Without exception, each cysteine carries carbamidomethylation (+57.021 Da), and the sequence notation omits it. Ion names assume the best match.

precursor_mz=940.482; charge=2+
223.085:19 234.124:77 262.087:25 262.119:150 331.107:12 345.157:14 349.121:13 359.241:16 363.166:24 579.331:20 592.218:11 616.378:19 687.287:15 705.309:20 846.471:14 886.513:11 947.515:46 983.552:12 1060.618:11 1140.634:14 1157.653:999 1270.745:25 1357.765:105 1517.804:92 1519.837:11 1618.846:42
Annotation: 1157.653 [y10], 262.119 [b2], 1357.765 [y12], 1517.804 [y13], 234.124 [a2], 947.515 [y8], 1618.846 [y14], 262.087 [int TC], 1270.745 [y11], 363.166 [b3], 579.331 [y10^2], 705.309 [b6-H2O], 616.378 [y5], 359.241 [y3], 1140.634 [y10-NH3], 345.157 [b3-H2O], 846.471 [y7], 349.121 [int TCS], 331.107 [int TCS-H2O], 592.218 [b5-H2O]
Putative peptide: NFTCSLPITTEKELAR (confident)
Molecular formula: C81H134N22O27S; Matched intensity: 96%; Cleavages seen: 9 of 15; Protein match: Spermatogenesis-associated protein 20-like TRX domain-containing protein (NVIE_010510, A0A060HIB3); Position in protein: 602-617; Protein's organism: Nitrososphaera viennensis

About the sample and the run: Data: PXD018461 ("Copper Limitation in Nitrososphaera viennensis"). The biological source of the sample is Nitrososphaera viennensis EN76. Sample details: strain: EN76; material: cells; treatment: copper limitation (TETA chelator); time: 13 days; extract: TRIzol protein extract. The peptides result from digestion with trypsin. Recorded on Q Exactive Plus. Where isotope peaks gave a fragment's charge, it was converted to its singly charged m/z.